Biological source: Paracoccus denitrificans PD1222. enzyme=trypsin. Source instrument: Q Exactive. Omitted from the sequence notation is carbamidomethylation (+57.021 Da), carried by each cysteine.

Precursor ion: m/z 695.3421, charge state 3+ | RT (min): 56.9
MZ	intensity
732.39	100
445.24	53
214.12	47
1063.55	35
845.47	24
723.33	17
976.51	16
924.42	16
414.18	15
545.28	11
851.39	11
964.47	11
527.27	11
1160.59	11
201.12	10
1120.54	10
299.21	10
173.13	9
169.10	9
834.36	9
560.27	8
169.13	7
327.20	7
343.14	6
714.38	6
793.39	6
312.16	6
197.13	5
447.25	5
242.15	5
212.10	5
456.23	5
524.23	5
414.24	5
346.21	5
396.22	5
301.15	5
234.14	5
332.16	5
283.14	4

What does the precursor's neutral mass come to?
The m/z less the proton mass (1.00728), all multiplied by 3, is 2083.004 Da.

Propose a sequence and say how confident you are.
LSEAPSHAMPVLQYDPNSK
Posterior probability: 99%
Alternative assignments: none found

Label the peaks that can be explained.
169.10 = int. AP, 169.13 = int. PV-CO, 173.13 = a(2)+, 197.13 = int. PV, 201.12 = b(2)+, 212.10 = int. PN, 214.12 = y(4)-H2O++, 234.14 = y(2)+, 242.15 = int. LQ, 312.16 = b(3)-H2O+, 445.24 = y(4)+, 524.23 = int. PSHAM, 560.27 = y(5)+, 723.33 = y(6)+, 793.39 = b(8)+, 834.36 = y(7)-NH3+, 851.39 = y(7)+, 924.42 = b(9)+, 964.47 = y(8)+, 1063.55 = y(9)+, 1120.54 = b(11)+, 1160.59 = y(10)+

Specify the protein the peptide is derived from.
Chromosome partitioning protein ParA (Pden_0006, A1AXX9), residues 220 to 238.